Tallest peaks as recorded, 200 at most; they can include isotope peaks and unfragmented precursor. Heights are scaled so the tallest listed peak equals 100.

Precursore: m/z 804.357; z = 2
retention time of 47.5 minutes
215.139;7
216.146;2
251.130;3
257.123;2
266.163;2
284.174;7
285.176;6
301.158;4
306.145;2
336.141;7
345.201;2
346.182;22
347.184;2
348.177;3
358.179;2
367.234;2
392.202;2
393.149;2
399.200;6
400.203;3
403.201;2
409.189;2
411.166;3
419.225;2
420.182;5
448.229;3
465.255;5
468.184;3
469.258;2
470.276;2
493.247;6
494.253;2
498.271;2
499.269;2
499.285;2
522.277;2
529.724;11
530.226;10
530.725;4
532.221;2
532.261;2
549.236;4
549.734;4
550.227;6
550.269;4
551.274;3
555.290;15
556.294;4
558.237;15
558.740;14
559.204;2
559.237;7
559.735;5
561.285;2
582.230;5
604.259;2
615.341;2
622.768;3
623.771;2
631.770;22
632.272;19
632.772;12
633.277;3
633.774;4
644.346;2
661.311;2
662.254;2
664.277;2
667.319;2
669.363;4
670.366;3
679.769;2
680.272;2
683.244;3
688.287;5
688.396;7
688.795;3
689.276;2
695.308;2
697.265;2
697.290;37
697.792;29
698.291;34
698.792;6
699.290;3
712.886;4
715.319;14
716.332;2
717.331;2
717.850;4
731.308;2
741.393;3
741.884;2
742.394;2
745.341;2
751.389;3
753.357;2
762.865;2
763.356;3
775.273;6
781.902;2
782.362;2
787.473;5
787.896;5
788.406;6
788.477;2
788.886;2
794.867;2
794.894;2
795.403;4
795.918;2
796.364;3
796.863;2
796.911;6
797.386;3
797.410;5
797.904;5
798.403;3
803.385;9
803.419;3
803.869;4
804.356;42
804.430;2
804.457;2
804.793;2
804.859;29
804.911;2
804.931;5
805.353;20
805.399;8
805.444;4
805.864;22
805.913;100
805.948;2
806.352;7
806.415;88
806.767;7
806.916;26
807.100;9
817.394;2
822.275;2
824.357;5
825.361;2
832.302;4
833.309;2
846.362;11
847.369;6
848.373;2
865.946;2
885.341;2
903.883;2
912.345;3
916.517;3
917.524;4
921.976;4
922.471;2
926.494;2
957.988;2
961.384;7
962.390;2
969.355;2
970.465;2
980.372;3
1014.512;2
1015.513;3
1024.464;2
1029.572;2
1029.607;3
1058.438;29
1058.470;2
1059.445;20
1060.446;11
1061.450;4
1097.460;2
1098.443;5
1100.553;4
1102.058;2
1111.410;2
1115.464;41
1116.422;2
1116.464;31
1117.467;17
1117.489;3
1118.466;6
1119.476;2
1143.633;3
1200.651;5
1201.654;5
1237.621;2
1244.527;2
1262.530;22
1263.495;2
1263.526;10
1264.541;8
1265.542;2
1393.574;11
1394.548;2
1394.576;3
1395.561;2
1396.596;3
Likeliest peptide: TIMFGPDMC[Carbamidomethyl]GVDHK, probability 0.99
Calculated mass: 1606.6942 Da; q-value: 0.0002; Measured neutral mass: 1606.699 Da; Specificity: one end was not made by the enzyme; Order not shown by the fragments: T1-I2
Fragment annotation: 284.174 y2 | 399.200 y3 | 498.271 y4 | 555.290 y5 | 715.319 y6 | 846.362 y7 | 961.384 y8 | 1058.438 y9 | 529.724 y9 2+ | 1115.464 y10 | 558.237 y10 2+ | 1262.530 y11 | 631.770 y11 2+ | 1393.574 y12 | 697.290 y12 2+ | 215.139 b2 | 346.182 b3 | 493.247 b4 | 550.269 b5 | 731.308 b13 2+ | 266.163 y2-H2O | 1097.460 y10-H2O | 1098.443 y10-NH3 | 549.236 y10-H2O 2+ | 1244.527 y11-H2O | 622.768 y11-H2O 2+ | 688.287 y12-H2O 2+ | 532.261 b5-H2O | 465.255 a4 | 522.277 a5 | 804.356 parent 2+ | 336.141 internal MFG | 392.202 internal IMF | 347.184 b3 iso1 | 400.203 y3 iso1 | 494.253 b4 iso1 | 530.226 y9 2+ iso1 | 530.725 y9 2+ iso2 | 549.734 y10-H2O 2+ iso1 | 556.294 y5 iso1 | 558.740 y10 2+ iso1 | 632.272 y11 2+ iso1 | 632.772 y11 2+ iso2 | 633.277 y11 2+ iso3 | 697.792 y12 2+ iso1 | 698.291 y12 2+ iso2 | 698.792 y12 2+ iso3 | 847.369 y7 iso1 | 848.373 y7 iso2 | 962.390 y8 iso1 | 1059.445 y9 iso1 | 1060.446 y9 iso2 | 1061.450 y9 iso3 | 1116.464 y10 iso1 | 1117.467 y10 iso2 | 1118.466 y10 iso3 | 1263.526 y11 iso1 | 1394.576 y12 iso1

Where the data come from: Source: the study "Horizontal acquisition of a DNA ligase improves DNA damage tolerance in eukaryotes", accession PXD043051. The sample material stems from Adineta vaga. Conditions of this sample: material: whole animal soluble protein extract. The proteins underwent trypsin digestion. The peptides were measured on timsTOF Pro.